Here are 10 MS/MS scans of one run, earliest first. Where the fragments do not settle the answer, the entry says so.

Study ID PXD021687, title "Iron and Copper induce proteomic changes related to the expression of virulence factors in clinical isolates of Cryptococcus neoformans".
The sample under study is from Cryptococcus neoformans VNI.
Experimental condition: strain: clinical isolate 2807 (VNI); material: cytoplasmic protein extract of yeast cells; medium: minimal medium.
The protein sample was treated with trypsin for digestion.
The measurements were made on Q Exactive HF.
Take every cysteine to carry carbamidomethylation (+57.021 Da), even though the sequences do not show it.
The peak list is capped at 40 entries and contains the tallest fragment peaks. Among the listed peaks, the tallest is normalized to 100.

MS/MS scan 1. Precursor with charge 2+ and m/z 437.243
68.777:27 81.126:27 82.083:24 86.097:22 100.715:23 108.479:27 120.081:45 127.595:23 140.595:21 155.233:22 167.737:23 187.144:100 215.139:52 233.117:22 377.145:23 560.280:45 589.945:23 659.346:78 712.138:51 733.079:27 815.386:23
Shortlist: {"TIVVGGDGR": 0.90}
Chemical formula: C36H64N12O13
Protein: phosphoglucomutase (alpha-D-glucose-1,6-bisphosphate-dependent) (CNAG_06313, J9W313)
Measured neutral mass: 872.471 Da
Peak labels: 86.097 (imm L/I), 187.144 (a2), 215.139 (b2), 560.280 (y6), 659.346 (y7)

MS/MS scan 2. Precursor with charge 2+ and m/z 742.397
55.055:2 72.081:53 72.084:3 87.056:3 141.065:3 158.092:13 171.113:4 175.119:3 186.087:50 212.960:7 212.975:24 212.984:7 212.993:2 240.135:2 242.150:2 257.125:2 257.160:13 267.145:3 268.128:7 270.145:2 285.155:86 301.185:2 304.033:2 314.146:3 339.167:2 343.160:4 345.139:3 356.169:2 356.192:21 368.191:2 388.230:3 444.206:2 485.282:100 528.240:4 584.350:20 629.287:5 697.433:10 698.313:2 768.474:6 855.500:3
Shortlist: {"NAVAGDTSALVPGGVR": 0.99}
Chemical formula: C62H106N20O22
Protein: Serine hydroxymethyltransferase (CNAG_04601, J9VY95)
Measured neutral mass: 1482.779 Da
Peak labels: 72.081 (imm V), 87.056 (a1), 158.092 (a2), 171.113 (internal-AV), 175.119 (y1), 186.087 (b2), 242.150 (internal-AVA), 257.160 (a3), 267.145 (b3-H2O), 268.128 (b3-NH3), 285.155 (b3), 339.167 (b4-NH3), 343.160 (internal-VAGD), 345.139 (internal-AGDT), 356.192 (b4), 388.230 (y4), 485.282 (y5), 528.240 (b6), 584.350 (y6), 629.287 (b7), 697.433 (y7), 698.313 (b8-H2O), 768.474 (y8), 855.500 (y9)

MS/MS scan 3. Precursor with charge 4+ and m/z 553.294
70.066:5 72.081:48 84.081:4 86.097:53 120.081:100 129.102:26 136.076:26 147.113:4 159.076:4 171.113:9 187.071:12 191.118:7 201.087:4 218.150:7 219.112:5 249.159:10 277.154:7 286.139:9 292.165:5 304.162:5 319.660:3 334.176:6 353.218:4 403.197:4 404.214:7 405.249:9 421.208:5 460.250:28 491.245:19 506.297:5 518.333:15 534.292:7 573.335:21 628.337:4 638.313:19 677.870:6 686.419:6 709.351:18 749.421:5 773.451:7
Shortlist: {"IYKIPDGKPENVFAFSGEAK": 0.99}
Chemical formula: C103H156N24O30
Protein: Inorganic pyrophosphatase (CNAG_02545, J9VM09)
Measured neutral mass: 2209.147 Da
Peak labels: 70.066 (imm P), 72.081 (imm V), 84.081 (imm K-NH3), 86.097 (imm L/I), 120.081 (imm F), 129.102 (y1-H2O), 136.076 (imm Y), 147.113 (y1), 159.076 (internal-GE-CO), 187.071 (internal-GE), 191.118 (internal-FA-CO), 201.087 (internal-EA), 218.150 (y2), 219.112 (internal-FA), 249.159 (a2), 277.154 (b2), 292.165 (internal-YK), 319.660 (y6^2), 404.214 (y4), 405.249 (b3), 491.245 (y5), 518.333 (b4), 628.337 (b11^2), 638.313 (y6), 677.870 (b12^2), 709.351 (y7)

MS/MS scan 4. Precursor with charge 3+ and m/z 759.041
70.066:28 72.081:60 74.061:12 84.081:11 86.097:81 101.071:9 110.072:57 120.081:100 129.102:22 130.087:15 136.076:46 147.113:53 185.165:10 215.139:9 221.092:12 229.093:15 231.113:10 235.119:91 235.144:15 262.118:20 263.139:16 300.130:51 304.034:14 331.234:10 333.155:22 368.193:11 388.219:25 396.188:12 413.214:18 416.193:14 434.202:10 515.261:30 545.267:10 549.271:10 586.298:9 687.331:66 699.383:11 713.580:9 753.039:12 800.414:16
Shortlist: {"HPYAGELVFTAFSGSHQDAIK": 0.60}
Measured neutral mass: 2274.101 Da
Peak labels: 70.066 (imm P), 72.081 (imm V), 74.061 (y1^2), 84.081 (imm K-NH3), 86.097 (imm L/I), 101.071 (imm Q), 110.072 (imm H), 120.081 (imm F), 129.102 (y1-H2O), 130.087 (y1-NH3), 136.076 (imm Y), 147.113 (y1), 235.119 (b2), 331.234 (y3), 545.267 (y10^2), 549.271 (b10-H2O^2), 753.039 (precursor-H2O^3)

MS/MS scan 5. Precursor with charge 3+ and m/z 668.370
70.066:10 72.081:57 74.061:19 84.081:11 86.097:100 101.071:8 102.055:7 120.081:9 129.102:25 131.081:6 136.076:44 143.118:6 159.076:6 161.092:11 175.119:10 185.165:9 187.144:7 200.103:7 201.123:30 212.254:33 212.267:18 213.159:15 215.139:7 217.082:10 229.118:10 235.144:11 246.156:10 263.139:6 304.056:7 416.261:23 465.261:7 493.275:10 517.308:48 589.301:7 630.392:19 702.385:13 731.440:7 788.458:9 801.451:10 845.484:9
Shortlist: {"KDMTLLVAGAGTGGTITGLAR": 0.99}
Chemical formula: C85H151N25O28S
Protein: cystathionine beta-synthase (CNAG_00637, J9VM44)
Measured neutral mass: 2002.088 Da
Peak labels: 72.081 (imm V), 74.061 (imm T), 84.081 (imm K-NH3), 86.097 (imm L/I), 131.081 (internal-GT-CO), 159.076 (internal-GT), 175.119 (y1), 185.165 (internal-LV-CO), 187.144 (internal-TL-CO), 200.103 (internal-AGA), 213.159 (internal-LV), 215.139 (internal-TL), 246.156 (y2), 416.261 (y4), 465.261 (b9^2), 493.275 (y11-H2O^2), 517.308 (y5), 589.301 (b5), 630.392 (y6), 702.385 (b6), 731.440 (y7), 788.458 (y8), 801.451 (b7), 845.484 (y9)

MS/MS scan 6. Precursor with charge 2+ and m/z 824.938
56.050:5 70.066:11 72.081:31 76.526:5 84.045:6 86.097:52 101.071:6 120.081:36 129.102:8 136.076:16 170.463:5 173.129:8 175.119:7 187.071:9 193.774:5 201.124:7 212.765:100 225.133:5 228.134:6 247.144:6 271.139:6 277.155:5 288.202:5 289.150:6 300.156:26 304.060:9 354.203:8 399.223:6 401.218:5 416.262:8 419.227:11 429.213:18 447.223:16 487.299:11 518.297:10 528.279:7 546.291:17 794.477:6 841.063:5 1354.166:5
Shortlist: {"EGLFVGGSSGSALAGALR": 0.90}
Chemical formula: C71H117N21O24
Protein: cystathionine beta-synthase (CNAG_00637, J9VM44)
Measured neutral mass: 1647.861 Da
Peak labels: 72.081 (imm V), 84.045 (imm E-H2O), 86.097 (imm L/I), 120.081 (imm F), 175.119 (y1), 187.071 (b2), 247.144 (internal-FV), 288.202 (y2), 300.156 (b3), 416.262 (y4), 419.227 (a4), 429.213 (b4-H2O), 447.223 (b4), 487.299 (y5), 518.297 (a5), 528.279 (b5-H2O), 546.291 (b5)

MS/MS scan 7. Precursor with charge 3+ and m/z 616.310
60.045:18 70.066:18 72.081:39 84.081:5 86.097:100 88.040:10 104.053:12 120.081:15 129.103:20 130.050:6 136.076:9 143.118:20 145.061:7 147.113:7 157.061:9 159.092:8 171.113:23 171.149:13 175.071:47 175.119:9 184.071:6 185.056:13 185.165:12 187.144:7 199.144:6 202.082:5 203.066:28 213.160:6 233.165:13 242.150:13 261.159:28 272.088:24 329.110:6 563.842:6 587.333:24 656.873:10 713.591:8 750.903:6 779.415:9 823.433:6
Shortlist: {"DSSGGMDAANLLKPMLAR": 0.90}
Chemical formula: C76H131N23O26S2
Protein: Heat shock protein (CNAG_07347, J9VL88)
Measured neutral mass: 1845.908 Da
Peak labels: 60.045 (imm S), 70.066 (imm P), 84.081 (imm K-NH3), 86.097 (imm L/I), 88.040 (a1), 104.053 (imm M), 145.061 (internal-SG), 175.071 (a2), 175.119 (y1), 184.071 (internal-SGG-H2O), 185.056 (b2-H2O), 202.082 (internal-SGG), 203.066 (b2), 272.088 (b3-H2O), 329.110 (b4-H2O), 563.842 (y10^2), 587.333 (y5), 656.873 (y12^2), 750.903 (y14^2), 779.415 (y15^2)

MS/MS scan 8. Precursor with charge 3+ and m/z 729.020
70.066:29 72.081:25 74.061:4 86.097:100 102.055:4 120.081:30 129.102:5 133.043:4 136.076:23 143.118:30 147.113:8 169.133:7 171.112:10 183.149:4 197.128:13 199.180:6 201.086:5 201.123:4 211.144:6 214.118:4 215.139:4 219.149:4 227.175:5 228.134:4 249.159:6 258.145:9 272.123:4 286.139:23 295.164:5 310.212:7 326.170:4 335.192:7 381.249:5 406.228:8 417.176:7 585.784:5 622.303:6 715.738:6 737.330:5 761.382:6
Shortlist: {"EAAYVNIPVIAFCDTDASTK": 0.90}
Chemical formula: C96H149N23O33S
Protein: Small ribosomal subunit protein uS2 (RPS0, J9VYP1)
Measured neutral mass: 2184.038 Da
Peak labels: 70.066 (imm P), 72.081 (imm V), 74.061 (y1^2), 86.097 (imm L/I), 102.055 (a1), 120.081 (imm F), 129.102 (y1-H2O), 133.043 (imm C(cam)), 136.076 (imm Y), 147.113 (y1), 169.133 (internal-PV-CO), 183.149 (internal-IP-CO), 197.128 (internal-PV), 201.086 (b2), 211.144 (internal-IP), 214.118 (internal-VN), 228.134 (internal-NI), 272.123 (b3), 310.212 (internal-IPV), 335.192 (y3), 381.249 (internal-PVIA), 406.228 (y4), 417.176 (b4-H2O), 622.303 (y6), 737.330 (y7), 761.382 (b7)

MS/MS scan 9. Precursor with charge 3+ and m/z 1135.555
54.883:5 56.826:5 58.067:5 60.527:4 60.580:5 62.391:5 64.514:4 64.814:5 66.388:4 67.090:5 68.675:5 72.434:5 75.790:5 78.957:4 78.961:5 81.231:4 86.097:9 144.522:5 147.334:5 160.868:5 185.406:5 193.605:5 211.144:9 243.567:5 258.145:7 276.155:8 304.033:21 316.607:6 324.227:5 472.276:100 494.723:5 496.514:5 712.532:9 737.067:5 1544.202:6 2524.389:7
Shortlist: {"QPQYSPMPTEVMAPLIYAGVNGM(ox)LDNVPVEK": 0.30, "QPQYSPMPTEVM(ox)APLIYAGVNGMLDNVPVEK": 0.15, "QPQYSPM(ox)PTEVMAPLIYAGVNGMLDNVPVEK": 0.15}
Measured neutral mass: 3403.643 Da
Peak labels for the leading candidate: 86.097 (imm L/I), 211.144 (internal-PL), 258.145 (y2-H2O), 276.155 (y2), 324.227 (internal-PLI), 472.276 (y4)

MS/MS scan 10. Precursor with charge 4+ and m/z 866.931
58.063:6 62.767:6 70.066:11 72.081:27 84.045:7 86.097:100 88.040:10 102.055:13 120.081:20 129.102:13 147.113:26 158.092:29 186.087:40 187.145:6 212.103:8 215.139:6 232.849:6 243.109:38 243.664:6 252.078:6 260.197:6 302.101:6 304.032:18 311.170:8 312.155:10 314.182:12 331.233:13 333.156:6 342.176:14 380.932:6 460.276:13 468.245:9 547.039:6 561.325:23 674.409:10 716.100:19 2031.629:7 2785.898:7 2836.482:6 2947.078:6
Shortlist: {"KYGIDAANVGDEGGFAPNVSGAEESLELLTEAIK": 0.60}
Measured neutral mass: 3463.695 Da
Peak labels: 70.066 (imm P), 72.081 (imm V), 84.045 (imm E-H2O), 86.097 (imm L/I), 88.040 (imm D), 102.055 (imm E), 120.081 (imm F), 129.102 (y1-H2O), 147.113 (y1), 158.092 (internal-AN-CO), 186.087 (internal-AN), 187.145 (internal-LT-CO), 212.103 (internal-PN), 215.139 (internal-LT), 260.197 (y2), 302.101 (internal-GDE), 311.170 (internal-PNV), 331.233 (y3), 333.156 (internal-GGFA), 342.176 (internal-ANVG), 460.276 (y4), 561.325 (y5), 674.409 (y6)